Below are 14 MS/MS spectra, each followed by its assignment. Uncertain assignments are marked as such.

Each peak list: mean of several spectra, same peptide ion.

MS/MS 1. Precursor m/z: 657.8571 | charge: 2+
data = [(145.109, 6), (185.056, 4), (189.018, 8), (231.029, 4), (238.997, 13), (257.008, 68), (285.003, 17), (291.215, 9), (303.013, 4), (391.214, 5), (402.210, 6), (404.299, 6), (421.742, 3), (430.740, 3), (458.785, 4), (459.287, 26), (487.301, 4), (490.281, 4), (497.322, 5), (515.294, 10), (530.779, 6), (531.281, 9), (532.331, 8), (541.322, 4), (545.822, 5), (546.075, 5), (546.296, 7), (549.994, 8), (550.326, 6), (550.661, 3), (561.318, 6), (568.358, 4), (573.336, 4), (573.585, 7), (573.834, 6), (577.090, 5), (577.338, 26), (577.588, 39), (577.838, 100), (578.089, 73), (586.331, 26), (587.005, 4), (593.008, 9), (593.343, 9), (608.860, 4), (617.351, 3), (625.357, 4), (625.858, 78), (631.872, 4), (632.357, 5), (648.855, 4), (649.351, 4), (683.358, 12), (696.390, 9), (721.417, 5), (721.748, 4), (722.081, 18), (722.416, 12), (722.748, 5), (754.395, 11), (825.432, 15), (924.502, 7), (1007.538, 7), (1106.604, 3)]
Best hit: [iTRAQ4plex]-VM[Oxidation]VAAHGNSLR
Conf.: strong
PTMs: an iTRAQ 4-plex tag on the N-terminus and oxidation on M2 | Chemical formula: C52[13C]3H95N18[15N]O16S | Calculated monoisotopic mass: 1313.6996 Da | Intensity explained: 23%
Labelled peaks:
cleaved tag 145.109
b2 391.214
b3 490.281
b4-CH4SO 497.322
y5 546.296
b4 561.318
b5-CH4SO 568.358
p-CH4SO++ 625.858
b5 632.357
p-H2O++ 648.855
p-H2O++ 13C 649.351
y6 683.358
y7 754.395
y8 825.432
y9 924.502
y10-CH4SO 1007.538

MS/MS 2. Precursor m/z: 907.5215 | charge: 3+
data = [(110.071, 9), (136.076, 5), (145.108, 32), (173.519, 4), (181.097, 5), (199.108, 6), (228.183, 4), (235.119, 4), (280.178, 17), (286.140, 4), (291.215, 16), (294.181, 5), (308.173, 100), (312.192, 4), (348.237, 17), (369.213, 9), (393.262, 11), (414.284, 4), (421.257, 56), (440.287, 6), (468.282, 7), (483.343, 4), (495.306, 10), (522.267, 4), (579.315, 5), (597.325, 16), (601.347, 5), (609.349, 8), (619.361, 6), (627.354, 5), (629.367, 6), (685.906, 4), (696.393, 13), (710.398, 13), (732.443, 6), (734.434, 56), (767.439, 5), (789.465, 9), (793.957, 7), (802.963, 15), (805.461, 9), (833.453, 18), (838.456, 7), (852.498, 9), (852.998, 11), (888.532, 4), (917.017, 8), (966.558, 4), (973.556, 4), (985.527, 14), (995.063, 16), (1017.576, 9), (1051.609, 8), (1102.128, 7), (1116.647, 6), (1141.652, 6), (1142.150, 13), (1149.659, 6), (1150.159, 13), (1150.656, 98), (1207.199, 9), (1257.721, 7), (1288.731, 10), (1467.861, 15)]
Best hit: [iTRAQ4plex]-YIPTLGVEVHPLK[iTRAQ4plex]FQTNFGK[iTRAQ4plex]
Conf.: very strong
PTMs: an iTRAQ 4-plex tag on the N-terminus, an iTRAQ 4-plex tag on K13 and an iTRAQ 4-plex tag on K20 | Chemical formula: C121[13C]9H202N29[15N]3O31 | Calculated monoisotopic mass: 2719.5427 Da | Intensity explained: 88%
Labelled peaks:
imm. H 110.071
imm. Y 136.076
cleaved tag 145.108
int. PT-H2O 181.097
int. PT 199.108
int. HP 235.119
a1 280.178
int. GVE 286.140
y1 291.215
int. IPT-H2O 294.181
b1 308.173
int. IPT 312.192
y2 348.237
int. PTLG 369.213
a2 393.262
b2 421.257
int. PTLGV 468.282
int. PLK[iTRAQ4plex] 483.343
y3 495.306
int. PTLGVE 597.325
b4-H2O 601.347
y4 609.349
b4 619.361
b10++ 627.354
y8++ 629.367
y9++ 685.906
y5 710.398
b5 732.443
y10++ 734.434
y18+++ 767.439
b6 789.465
y11-H2O++ 793.957
y11++ 802.963
y6 838.456
y12++ 852.498
y12++ 13C 852.998
b7 888.532
y13++ 917.017
y14++ 966.558
y7 985.527
y15++ 995.063
b8 1017.576
y16++ 1051.609
y17++ 1102.128
b9 1116.647
y18-H2O++ 1141.652
y18-NH3++ 1142.150
y18++ 1150.656
y19++ 1207.199
y8 1257.721
y10 1467.861

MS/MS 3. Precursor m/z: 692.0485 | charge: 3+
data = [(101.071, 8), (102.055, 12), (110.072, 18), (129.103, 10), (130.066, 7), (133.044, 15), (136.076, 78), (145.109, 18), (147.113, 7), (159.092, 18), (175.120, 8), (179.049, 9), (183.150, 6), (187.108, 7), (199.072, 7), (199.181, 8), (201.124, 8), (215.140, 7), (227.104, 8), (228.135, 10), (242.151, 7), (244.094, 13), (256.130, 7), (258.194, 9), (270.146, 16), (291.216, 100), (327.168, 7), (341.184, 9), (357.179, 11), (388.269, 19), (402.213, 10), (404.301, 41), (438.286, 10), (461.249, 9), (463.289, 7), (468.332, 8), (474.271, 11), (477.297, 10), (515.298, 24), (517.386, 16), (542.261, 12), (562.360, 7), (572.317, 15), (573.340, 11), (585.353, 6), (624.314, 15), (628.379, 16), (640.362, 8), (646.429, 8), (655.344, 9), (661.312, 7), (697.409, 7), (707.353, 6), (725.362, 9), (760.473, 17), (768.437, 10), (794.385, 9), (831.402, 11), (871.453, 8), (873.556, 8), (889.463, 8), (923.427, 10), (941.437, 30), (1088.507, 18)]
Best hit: [iTRAQ4plex]-TTNYTSEFLINELIK[iTRAQ4plex]
Conf.: very strong
PTMs: an iTRAQ 4-plex tag on the N-terminus and an iTRAQ 4-plex tag on K15 | Chemical formula: C89[13C]6H152N20[15N]2O29 | Calculated monoisotopic mass: 2073.1238 Da | Intensity explained: 50%
Labelled peaks:
imm. E 102.055
imm. Y 136.076
cleaved tag 145.109
int. IN 228.135
int. NE 244.094
y1 291.216
int. INE 357.179
y2 404.301
b3 461.249
y3 517.386
b4 624.314
y4 646.429
b5-H2O 707.353
b5 725.362
y5 760.473
b6-H2O 794.385
y6 873.556
b7-H2O 923.427
b7 941.437
b8 1088.507

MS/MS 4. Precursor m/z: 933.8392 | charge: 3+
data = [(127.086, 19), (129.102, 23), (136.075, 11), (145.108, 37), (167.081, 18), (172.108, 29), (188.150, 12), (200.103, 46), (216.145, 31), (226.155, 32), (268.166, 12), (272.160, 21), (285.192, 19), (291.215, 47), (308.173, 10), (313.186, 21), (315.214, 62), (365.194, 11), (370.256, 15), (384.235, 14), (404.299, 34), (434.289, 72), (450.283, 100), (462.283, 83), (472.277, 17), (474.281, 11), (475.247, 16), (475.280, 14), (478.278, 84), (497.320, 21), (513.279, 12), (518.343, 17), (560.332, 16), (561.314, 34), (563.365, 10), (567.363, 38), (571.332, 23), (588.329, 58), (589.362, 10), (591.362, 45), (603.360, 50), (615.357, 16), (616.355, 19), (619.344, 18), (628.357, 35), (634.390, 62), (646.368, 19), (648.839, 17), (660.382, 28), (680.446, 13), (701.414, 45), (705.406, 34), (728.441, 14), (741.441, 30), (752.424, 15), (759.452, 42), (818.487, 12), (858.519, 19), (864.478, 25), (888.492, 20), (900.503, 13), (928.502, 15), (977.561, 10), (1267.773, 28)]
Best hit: [iTRAQ4plex]-YGIINLDK[iTRAQ4plex]PSNPSSHEVVSWIR
Conf.: very strong
PTMs: an iTRAQ 4-plex tag on the N-terminus and an iTRAQ 4-plex tag on K8 | Chemical formula: C121[13C]6H199N33[15N]2O36 | Calculated monoisotopic mass: 2798.4959 Da | Intensity explained: 36%
Labelled peaks:
imm. Y 136.075
cleaved tag 145.108
b1 308.173
b2 365.194
a3 450.283
y3 474.281
b3 478.278
y8++ 513.279
y4 561.314
a4 563.365
int. K[iTRAQ4plex]PSN 571.332
b4 591.362
b8++ 603.360
int. NLDK[iTRAQ4plex] 615.357
y11++ 648.839
y5 660.382
b5 705.406
y6-H2O 741.441
b11++ 752.424
y6 759.452
b6 818.487
y7 888.492

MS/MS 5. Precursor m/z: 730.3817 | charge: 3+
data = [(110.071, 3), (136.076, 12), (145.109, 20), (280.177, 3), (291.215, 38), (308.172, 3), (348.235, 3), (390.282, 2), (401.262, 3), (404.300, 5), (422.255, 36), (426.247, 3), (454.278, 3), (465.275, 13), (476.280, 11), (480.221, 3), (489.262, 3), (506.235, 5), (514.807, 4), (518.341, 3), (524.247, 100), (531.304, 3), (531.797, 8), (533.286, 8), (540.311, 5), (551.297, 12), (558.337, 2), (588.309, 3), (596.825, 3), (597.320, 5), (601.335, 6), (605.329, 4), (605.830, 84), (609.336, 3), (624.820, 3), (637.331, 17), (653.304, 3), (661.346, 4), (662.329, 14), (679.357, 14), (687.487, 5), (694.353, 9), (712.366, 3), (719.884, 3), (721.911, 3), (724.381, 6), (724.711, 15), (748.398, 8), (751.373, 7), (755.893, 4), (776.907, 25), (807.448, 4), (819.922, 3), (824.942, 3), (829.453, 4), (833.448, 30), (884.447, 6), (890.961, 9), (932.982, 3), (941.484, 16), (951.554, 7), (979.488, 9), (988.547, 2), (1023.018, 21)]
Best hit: [iTRAQ4plex]-YTDLGGLDMQK[iTRAQ4plex]QEMK[iTRAQ4plex]
Conf.: very strong
PTMs: an iTRAQ 4-plex tag on the N-terminus, an iTRAQ 4-plex tag on K11 and an iTRAQ 4-plex tag on K15 | Chemical formula: C86[13C]9H157N22[15N]3O29S2 | Calculated monoisotopic mass: 2188.1233 Da | Intensity explained: 84%
Labelled peaks:
imm. Y 136.076
cleaved tag 145.109
a1 280.177
y1 291.215
b1 308.172
int. QK[iTRAQ4plex] 401.262
y2 422.255
y5++ 476.280
b3-H2O 506.235
b3 524.247
y6-H2O++ 531.304
y6-NH3++ 531.797
y3-H2O 533.286
y6++ 540.311
y3 551.297
y7-H2O++ 596.825
y7-NH3++ 597.320
y7++ 605.830
a4 609.336
b4 637.331
y4-H2O 661.346
y4-NH3 662.329
y4 679.357
b5 694.353
y9++ 719.884
p-H2O+++ 724.381
p-NH3+++ 724.711
y10++ 748.398
b6 751.373
b11++ 755.893
y11++ 776.907
b12++ 819.922
y12-NH3++ 824.942
y12++ 833.448
b13++ 884.447
y13++ 890.961
y14++ 941.484
y5 951.554
b8 979.488

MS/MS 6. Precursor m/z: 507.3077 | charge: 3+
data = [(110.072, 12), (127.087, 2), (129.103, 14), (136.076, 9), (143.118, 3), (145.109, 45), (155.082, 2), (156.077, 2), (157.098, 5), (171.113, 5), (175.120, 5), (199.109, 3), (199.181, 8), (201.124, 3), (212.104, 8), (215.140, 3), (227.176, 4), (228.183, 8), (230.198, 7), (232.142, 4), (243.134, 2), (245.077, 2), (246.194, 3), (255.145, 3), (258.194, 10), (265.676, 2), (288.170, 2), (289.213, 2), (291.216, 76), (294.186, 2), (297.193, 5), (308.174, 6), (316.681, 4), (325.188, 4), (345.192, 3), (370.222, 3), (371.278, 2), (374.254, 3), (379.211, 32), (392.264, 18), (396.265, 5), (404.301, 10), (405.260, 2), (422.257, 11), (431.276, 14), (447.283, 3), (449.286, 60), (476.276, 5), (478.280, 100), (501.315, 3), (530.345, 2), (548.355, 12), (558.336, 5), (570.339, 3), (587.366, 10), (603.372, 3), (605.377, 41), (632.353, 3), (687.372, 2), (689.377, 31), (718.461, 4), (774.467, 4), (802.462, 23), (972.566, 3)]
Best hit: [iTRAQ4plex]-YAVPGGLIGVGTK[iTRAQ4plex]
Conf.: very strong
PTMs: an iTRAQ 4-plex tag on the N-terminus and an iTRAQ 4-plex tag on K13 | Chemical formula: C65[13C]6H118N16[15N]2O18 | Calculated monoisotopic mass: 1518.9013 Da | Intensity explained: 80%
Labelled peaks:
int. PG-CO 127.087
int. GV-CO 129.103
imm. Y 136.076
int. AV-CO 143.118
cleaved tag 145.109
int. PG 155.082
int. GV 157.098
int. AV 171.113
int. LI-CO 199.181
int. PGG 212.104
int. LI 227.176
y4-H2O++ 265.676
y1 291.216
y5-H2O++ 294.186
b1 308.174
int. AVPG 325.188
y2-H2O 374.254
b2 379.211
y2 392.264
y3-H2O 431.276
y3 449.286
b3 478.280
y4-H2O 530.345
y4 548.355
y5-H2O 587.366
y5 605.377
b5 632.353
b6 689.377
y6 718.461
a7 774.467
b7 802.462
b9 972.566

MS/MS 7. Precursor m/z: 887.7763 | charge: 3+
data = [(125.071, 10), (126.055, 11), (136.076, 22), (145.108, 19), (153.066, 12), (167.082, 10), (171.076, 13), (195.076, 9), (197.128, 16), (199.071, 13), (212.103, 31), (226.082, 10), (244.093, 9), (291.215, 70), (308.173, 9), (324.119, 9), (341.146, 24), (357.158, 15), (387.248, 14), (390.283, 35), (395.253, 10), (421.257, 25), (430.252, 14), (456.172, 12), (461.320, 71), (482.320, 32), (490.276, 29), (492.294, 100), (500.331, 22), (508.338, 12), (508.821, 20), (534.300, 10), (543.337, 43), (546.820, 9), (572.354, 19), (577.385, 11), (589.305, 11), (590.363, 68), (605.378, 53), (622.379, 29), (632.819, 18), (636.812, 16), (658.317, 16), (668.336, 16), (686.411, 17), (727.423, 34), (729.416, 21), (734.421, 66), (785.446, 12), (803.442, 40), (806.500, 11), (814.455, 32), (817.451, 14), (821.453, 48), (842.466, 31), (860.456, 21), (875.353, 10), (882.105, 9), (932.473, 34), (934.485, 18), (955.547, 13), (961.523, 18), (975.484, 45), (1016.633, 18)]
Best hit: [iTRAQ4plex]-YLALESMC[Carbamidomethyl]TLASSEFSHEAVK[iTRAQ4plex]
Conf.: very strong
PTMs: an iTRAQ 4-plex tag on the N-terminus, carbamidomethylation on C8 and an iTRAQ 4-plex tag on K21 | Chemical formula: C111[13C]6H185N27[15N]2O37S2 | Calculated monoisotopic mass: 2660.3070 Da | Intensity explained: 53%
Labelled peaks:
imm. Y 136.076
cleaved tag 145.108
y1 291.215
b1 308.173
y2 390.283
b2 421.257
y3 461.320
b3 492.294
y4-H2O 572.354
a4 577.385
y9++ 589.305
y4 590.363
b4 605.378
y10++ 632.819
y11++ 668.336
y5 727.423
b5 734.421
b6-H2O 803.442
y6 814.455
b6 821.453
p-NH3+++ 882.105
b7-H2O 934.485
y7 961.523

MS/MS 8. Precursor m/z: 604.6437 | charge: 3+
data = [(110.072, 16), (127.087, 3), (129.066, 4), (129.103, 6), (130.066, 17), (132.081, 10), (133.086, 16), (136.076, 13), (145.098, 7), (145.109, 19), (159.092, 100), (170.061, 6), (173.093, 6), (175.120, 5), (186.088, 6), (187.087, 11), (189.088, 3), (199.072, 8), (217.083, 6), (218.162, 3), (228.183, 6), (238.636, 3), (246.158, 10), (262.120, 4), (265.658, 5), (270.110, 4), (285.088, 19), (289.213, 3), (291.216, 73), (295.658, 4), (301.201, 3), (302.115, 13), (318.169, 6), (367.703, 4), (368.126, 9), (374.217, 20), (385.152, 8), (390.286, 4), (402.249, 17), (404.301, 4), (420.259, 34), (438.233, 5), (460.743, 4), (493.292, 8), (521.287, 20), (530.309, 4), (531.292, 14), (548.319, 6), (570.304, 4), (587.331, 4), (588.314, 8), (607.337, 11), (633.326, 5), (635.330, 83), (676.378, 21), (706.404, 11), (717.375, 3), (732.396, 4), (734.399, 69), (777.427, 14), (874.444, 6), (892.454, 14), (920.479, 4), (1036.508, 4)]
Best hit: [iTRAQ4plex]-TQFNVWDTAGQEK[iTRAQ4plex]
Conf.: very strong
PTMs: an iTRAQ 4-plex tag on the N-terminus and an iTRAQ 4-plex tag on K13 | Chemical formula: C75[13C]6H122N20[15N]2O25 | Calculated monoisotopic mass: 1810.9093 Da | Intensity explained: 76%
Labelled peaks:
int. AG 129.066
int. TA-CO 145.098
cleaved tag 145.109
imm. W 159.092
int. TA 173.093
int. GQ 186.088
int. DT-CO 189.088
int. DT-H2O 199.072
int. DT 217.083
a1 218.162
b1 246.158
int. FN 262.120
y3-H2O++ 265.658
y1 291.216
int. WD 302.115
b2 374.217
y2-H2O 402.249
y2 420.259
a3 493.292
b3 521.287
y3-H2O 530.309
y3-NH3 531.292
y3 548.319
y4-H2O 587.331
y4-NH3 588.314
a4 607.337
b4 635.330
y5 676.378
a5 706.404
b5-NH3 717.375
b5 734.399
y6 777.427
y7-H2O 874.444
y7 892.454
b6 920.479

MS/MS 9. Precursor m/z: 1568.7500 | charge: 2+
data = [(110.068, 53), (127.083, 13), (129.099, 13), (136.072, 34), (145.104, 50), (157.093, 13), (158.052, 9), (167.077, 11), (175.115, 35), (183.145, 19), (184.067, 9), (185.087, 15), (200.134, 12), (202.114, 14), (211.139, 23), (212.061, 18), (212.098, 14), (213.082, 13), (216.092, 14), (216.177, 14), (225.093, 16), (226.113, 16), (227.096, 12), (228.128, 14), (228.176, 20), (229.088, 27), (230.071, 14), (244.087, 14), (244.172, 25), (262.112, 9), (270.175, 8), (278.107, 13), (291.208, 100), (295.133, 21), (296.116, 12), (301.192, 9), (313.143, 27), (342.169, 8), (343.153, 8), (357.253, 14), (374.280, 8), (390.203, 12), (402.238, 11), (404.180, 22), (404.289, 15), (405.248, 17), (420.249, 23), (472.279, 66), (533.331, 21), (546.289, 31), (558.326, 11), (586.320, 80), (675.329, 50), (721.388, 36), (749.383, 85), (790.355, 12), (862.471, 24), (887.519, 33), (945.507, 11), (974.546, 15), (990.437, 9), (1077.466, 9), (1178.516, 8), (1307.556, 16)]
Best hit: [iTRAQ4plex]-VLDNYLTSPLPEEVDETSAEDEGVSQR
Conf.: very strong
PTMs: an iTRAQ 4-plex tag on the N-terminus | Chemical formula: C130[13C]3H210N33[15N]O53 | Calculated monoisotopic mass: 3135.4853 Da | Intensity explained: 46%
Labelled peaks:
imm. Y 136.072
cleaved tag 145.104
y1 175.115
a1 216.177
b1 244.172
int. LDN 343.153
b2 357.253
y3 390.203
b3 472.279
y5 546.289
a4 558.326
b4 586.320
y6 675.329
a5 721.388
b5 749.383
y7 790.355
b6 862.471
b7-H2O 945.507
y9 990.437
y10 1077.466
y11 1178.516
y12 1307.556

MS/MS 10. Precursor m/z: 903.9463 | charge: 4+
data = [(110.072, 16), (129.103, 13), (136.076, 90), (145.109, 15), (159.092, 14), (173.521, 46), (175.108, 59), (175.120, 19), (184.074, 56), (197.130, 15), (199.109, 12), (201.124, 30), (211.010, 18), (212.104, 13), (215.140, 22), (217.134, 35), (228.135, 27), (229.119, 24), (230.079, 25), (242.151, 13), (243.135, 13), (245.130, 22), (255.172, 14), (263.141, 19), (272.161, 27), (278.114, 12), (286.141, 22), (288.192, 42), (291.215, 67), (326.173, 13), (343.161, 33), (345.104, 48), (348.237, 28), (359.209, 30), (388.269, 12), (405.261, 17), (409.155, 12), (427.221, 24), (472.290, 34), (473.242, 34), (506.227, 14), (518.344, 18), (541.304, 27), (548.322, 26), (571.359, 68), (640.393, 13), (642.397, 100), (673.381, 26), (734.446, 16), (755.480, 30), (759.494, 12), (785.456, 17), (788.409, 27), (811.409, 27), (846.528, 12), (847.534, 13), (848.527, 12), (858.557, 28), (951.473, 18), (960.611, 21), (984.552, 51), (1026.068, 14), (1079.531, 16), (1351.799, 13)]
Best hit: [iTRAQ4plex]-VDIVAINDPFIDLNYMVYM[Oxidation]FQYDSTHGK[iTRAQ4plex]
Conf.: weak
Competing matches: [iTRAQ4plex]-VDIVAINDPFIDLNYM[Oxidation]VYMFQYDSTHGK[iTRAQ4plex], weak
The peaks do not settle the modification site.
Labelled peaks under the best match:
imm. H 110.072
imm. Y 136.076
cleaved tag 145.109
y1 291.215
int. IND 343.161
y2 348.237
b2 359.209
int. NYM 409.155
b3 472.290
int. DPFI 473.242
int. DLNY 506.227
b4 571.359
b5 642.397
y5 673.381
b6 755.480
y6 788.409
y7 951.473
b8 984.552
y8 1079.531

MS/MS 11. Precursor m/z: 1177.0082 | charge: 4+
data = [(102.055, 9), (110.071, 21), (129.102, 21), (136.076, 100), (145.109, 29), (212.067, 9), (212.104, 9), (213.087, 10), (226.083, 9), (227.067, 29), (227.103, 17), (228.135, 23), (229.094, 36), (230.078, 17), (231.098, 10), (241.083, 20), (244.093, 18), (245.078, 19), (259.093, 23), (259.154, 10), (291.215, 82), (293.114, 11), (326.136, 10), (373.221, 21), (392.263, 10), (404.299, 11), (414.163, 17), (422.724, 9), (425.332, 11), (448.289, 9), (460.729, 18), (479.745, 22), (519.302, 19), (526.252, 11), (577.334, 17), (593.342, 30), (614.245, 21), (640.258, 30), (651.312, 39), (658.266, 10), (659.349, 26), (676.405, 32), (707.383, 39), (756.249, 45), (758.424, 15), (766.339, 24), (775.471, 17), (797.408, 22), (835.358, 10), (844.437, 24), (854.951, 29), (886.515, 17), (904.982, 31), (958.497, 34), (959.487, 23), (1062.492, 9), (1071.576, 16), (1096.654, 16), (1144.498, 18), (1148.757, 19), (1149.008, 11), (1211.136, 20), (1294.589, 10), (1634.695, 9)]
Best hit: [iTRAQ4plex]-VEYDDS[Phospho]LNNYYEEEEEEEEK[iTRAQ4plex]DNEEEIINHNSNTK[iTRAQ4plex]
Conf.: strong
PTMs: an iTRAQ 4-plex tag on the N-terminus, phosphorylation on S6, an iTRAQ 4-plex tag on K20 and an iTRAQ 4-plex tag on K34 | Chemical formula: C186[13C]9H291N47[15N]3O83P | Calculated monoisotopic mass: 4704.0038 Da | Intensity explained: 42%
Labelled peaks:
imm. E 102.055
imm. H 110.071
imm. Y 136.076
cleaved tag 145.109
y1 291.215
b2 373.221
y2 392.263
y6++ 422.724
y7++ 479.745
y4 593.342
b4 651.312
y5 707.383
b5 766.339
b6-H3PO4 835.358
y6 844.437
y7 958.497
y7 13C 959.487
b8-H3PO4 1062.492
y8 1071.576
y25+++ 1144.498

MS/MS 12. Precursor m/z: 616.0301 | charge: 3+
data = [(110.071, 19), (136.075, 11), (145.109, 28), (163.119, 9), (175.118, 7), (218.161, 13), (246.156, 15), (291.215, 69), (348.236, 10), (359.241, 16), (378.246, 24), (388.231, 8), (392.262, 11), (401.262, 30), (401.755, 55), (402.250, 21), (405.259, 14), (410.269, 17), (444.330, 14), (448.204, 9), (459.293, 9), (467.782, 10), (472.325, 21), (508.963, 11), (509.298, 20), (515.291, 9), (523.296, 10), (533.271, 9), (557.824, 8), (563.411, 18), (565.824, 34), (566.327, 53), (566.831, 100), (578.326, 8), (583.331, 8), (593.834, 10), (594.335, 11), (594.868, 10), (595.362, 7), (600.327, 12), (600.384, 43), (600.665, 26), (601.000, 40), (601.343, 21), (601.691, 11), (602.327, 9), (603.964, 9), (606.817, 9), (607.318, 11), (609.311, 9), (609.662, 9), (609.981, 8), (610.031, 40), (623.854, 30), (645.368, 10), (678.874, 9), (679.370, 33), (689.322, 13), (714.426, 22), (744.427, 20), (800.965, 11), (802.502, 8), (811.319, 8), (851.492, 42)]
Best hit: [iTRAQ4plex]-TIIQNPTDQQK[iTRAQ4plex]K[iTRAQ4plex]
Conf.: very strong
PTMs: an iTRAQ 4-plex tag on the N-terminus, an iTRAQ 4-plex tag on K11 and an iTRAQ 4-plex tag on K12 | Chemical formula: C72[13C]9H140N21[15N]3O24 | Calculated monoisotopic mass: 1845.0685 Da | Intensity explained: 55%
Labelled peaks:
cleaved tag 145.109
a1 218.161
b1 246.156
y1 291.215
b2 359.241
int. QK[iTRAQ4plex] 401.262
y4-NH3++ 401.755
y4-NH3++ 13C 402.250
y4++ 410.269
a3 444.330
y5++ 467.782
b3 472.325
y6-H2O++ 509.298
y7-H2O++ 557.824
y2 563.411
y7++ 566.831
b4 600.384
p-H2O+++ 610.031
y8++ 623.854
y9-H2O++ 678.874
y9-NH3++ 679.370
b5 714.426
y10++ 744.427
y11++ 800.965
y4-NH3 802.502

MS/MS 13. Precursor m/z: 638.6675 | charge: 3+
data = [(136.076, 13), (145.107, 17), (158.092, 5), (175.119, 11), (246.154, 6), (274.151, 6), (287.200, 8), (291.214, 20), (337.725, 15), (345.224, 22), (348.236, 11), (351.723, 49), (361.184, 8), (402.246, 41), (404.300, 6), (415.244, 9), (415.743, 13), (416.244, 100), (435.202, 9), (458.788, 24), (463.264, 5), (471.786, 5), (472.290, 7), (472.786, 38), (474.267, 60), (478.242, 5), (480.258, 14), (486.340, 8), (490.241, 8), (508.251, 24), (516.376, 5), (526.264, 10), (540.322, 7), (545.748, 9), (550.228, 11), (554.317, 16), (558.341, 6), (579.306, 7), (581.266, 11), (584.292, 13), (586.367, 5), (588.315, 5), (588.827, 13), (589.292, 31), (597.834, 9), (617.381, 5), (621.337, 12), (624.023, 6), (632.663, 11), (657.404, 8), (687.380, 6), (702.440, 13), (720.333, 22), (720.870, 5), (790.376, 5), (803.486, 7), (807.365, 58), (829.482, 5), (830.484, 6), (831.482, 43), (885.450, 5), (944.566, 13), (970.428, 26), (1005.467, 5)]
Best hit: [iTRAQ4plex]-VK[iTRAQ4plex]GEEIYSMDEGIR
Conf.: very strong
PTMs: an iTRAQ 4-plex tag on the N-terminus and an iTRAQ 4-plex tag on K2 | Chemical formula: C77[13C]6H136N20[15N]2O27S | Calculated monoisotopic mass: 1912.9808 Da | Intensity explained: 61%
Labelled peaks:
imm. Y 136.076
cleaved tag 145.107
y1-NH3 158.092
y1 175.119
b3++ 287.200
y3 345.224
b4++ 351.723
b5++ 416.244
b6++ 472.786
y4 474.267
b2 516.376
b7++ 554.317
int. K[iTRAQ4plex]GEE 588.315
b8-H2O++ 588.827
y5 589.292
b8++ 597.834
p-H2O+++ 632.663
b4 702.440
y6 720.333
b10++ 720.870
a5 803.486
y7 807.365
b5 831.482
b6 944.566
y8 970.428

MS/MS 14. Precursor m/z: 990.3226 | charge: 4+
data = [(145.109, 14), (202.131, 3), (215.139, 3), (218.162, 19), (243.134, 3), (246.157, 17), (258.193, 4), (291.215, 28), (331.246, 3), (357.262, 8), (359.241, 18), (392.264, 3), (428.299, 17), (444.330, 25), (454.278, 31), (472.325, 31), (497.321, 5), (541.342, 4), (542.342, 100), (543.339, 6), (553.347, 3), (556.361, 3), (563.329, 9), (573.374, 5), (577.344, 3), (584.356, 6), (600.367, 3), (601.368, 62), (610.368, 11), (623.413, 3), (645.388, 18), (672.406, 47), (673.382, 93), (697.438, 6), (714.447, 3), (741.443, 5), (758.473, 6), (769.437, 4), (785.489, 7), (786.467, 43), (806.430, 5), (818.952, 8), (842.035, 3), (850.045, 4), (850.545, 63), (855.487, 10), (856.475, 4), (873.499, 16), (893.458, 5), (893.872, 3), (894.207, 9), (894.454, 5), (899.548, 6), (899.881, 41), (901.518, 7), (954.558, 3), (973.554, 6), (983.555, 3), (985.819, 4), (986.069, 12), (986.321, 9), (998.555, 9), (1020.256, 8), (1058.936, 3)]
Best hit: [iTRAQ4plex]-TLIEALDTMEPPK[iTRAQ4plex]RPYDK[iTRAQ4plex]PLRIPLQGVYK[iTRAQ4plex]
Conf.: very strong
PTMs: an iTRAQ 4-plex tag on the N-terminus, an iTRAQ 4-plex tag on K13, an iTRAQ 4-plex tag on K18 and an iTRAQ 4-plex tag on K29 | Chemical formula: C171[13C]12H301N43[15N]4O47S | Calculated monoisotopic mass: 3957.2613 Da | Intensity explained: 57%
Labelled peaks:
cleaved tag 145.109
int. IE-CO 215.139
a1 218.162
int. IE 243.134
b1 246.157
y1 291.215
a2 331.246
b2 359.241
a3 444.330
y2 454.278
b3 472.325
y3 553.347
a4 573.374
b4 601.368
y4 610.368
int. PPK[iTRAQ4plex]R 623.413
b5 672.406
y11++ 714.447
b6 785.489
int. PK[iTRAQ4plex]RPY 786.467
y12-NH3++ 842.035
y12++ 850.545
y13-NH3++ 899.548
y19+++ 899.881
b8-H2O 983.555
p-H2O++++ 985.819
p-NH3++++ 986.069
p-NH3++++ 13C 986.321
y22+++ 1020.256

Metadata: The sample was taken from Plasmodium falciparum. The spectra were recorded with HCD fragmentation.